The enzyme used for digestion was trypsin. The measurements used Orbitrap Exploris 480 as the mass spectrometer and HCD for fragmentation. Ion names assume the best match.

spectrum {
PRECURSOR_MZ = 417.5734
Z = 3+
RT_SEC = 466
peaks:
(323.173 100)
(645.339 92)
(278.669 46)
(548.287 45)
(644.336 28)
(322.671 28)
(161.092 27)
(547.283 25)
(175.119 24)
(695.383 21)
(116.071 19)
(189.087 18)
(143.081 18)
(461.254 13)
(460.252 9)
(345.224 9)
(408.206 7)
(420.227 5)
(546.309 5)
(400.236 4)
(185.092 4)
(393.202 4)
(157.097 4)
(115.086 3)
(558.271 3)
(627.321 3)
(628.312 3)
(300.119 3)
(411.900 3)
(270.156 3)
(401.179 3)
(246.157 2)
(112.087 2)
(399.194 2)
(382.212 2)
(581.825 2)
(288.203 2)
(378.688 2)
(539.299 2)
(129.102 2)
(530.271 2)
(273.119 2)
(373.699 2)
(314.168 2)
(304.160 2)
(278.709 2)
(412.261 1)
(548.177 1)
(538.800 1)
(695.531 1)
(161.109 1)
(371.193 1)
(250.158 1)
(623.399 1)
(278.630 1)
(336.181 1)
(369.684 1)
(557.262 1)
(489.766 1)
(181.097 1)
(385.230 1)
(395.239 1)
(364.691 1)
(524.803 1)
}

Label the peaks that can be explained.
{"y1": 175.119, "y4++": 250.158, "y5++": 278.669, "y6++": 336.181, "y8++": 420.227, "b2": 143.081, "b4": 412.261, "b7": 695.383, "b11++": 538.800, "y3-NH3": 385.230, "y5-NH3": 539.299, "y5-NH3++": 270.156, "y9-NH3++": 489.766, "y10-NH3++": 546.309, "y11-NH3++": 581.825, "b4-NH3": 395.239, "b5-H2O++": 246.157, "a2": 115.086, "precursor-NH3+++": 411.900, "immonium R-NH3": 112.087}

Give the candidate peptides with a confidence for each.
AALRPADGPARR (99%)
Another precursor seems to contribute: STPSDVAR, charge 2, m/z 416.71; its peaks: b2 189.087, y3 345.224, y4 460.252, y5 547.283, y6 644.336